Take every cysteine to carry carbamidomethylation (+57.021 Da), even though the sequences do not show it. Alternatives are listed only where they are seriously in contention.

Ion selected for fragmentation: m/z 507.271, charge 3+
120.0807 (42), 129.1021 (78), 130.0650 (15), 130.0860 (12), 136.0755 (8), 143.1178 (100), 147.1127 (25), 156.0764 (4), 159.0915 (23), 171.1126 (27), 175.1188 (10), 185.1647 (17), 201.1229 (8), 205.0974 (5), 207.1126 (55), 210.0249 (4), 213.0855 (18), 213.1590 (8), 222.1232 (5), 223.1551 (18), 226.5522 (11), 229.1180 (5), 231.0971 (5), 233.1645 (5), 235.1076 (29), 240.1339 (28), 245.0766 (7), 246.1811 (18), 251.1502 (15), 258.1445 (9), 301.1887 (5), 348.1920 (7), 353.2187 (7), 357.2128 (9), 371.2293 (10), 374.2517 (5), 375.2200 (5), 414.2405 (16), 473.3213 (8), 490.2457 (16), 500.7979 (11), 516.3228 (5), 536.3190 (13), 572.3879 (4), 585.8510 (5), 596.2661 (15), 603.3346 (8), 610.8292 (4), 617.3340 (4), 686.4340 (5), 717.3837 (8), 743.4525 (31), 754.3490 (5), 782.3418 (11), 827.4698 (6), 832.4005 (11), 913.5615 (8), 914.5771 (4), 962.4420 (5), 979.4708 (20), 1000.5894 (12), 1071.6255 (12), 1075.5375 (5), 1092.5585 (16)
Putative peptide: AVEKLFDNLDEVK - 0.99
PTMs: none
Monoisotopic mass: 1518.7930 Da
Intensity explained: 46%
Bonds covered: 11 of 12
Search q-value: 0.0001
Protein match: TIGR00153 family protein (Ferpe_1754, H9UE64)
Protein positions: 136-148
Order not shown by the fragments: A1-V2
Peak labels:
143.1178	a2
129.1021	y1-H2O
120.0807	imm F
171.1126	b2
147.1127	y1
979.4708	y8
246.1811	y2
490.2457	y4
1092.5585	y9
130.0860	y1-NH3
832.4005	y7
371.2293	internal EKL
357.2128	y3-H2O
717.3837	y6
603.3346	y5
353.2187	internal EKL-H2O
962.4420	y8-NH3
375.2200	y3
1075.5375	y9-NH3
610.8292	y10^2
Probably mixed in: SFIVASGIGNVVAKR (3+), giving y1 175.1188, b2 235.1076, b3 348.1920, y3 374.2517, y4 473.3213, y5 572.3879, y6 686.4340, y7 743.4525, y9 913.5615, y10 1000.5894, y11 1071.6255

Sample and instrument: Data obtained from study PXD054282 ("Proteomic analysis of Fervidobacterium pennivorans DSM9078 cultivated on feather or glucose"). Sample organism: Fervidobacterium pennivorans DSM 9078. The study asks which enzymes the thermophilic anaerobe Fervidobacterium pennivorans DSM 9078 uses to degrade chicken feather keratin. Cells were grown with feather or glucose as the sole carbon source, and both the cellular proteome and the exoproteome were analysed by label-free shotgun proteomics. Sample conditions: strain: DSM 9078; genome: CP003260. The digesting enzyme was trypsin. These spectra were measured on Orbitrap Exploris 480.